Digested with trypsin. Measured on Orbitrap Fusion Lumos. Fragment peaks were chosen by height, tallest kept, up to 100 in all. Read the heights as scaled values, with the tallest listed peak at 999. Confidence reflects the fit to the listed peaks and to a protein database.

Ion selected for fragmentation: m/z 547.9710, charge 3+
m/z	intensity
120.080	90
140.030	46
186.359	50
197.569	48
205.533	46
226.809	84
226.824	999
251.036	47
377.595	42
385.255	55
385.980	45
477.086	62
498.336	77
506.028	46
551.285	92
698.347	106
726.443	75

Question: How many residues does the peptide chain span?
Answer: The peptide is 11 residues long.

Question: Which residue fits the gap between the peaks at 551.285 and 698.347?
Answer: The spacing of 147.062 matches phenylalanine (F), whose residue mass is 147.068.

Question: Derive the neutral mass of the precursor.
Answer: 1640.891 Da, where the mass equals 3 times (m/z − 1.00728).

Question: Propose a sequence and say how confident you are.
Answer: (tmtpro)-MDFFALDLPIR, probability 99%

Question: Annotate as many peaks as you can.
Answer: 385.26: y3, 498.34: y4, 726.44: y6, 551.29: b2, 698.35: b3, 120.08: immonium F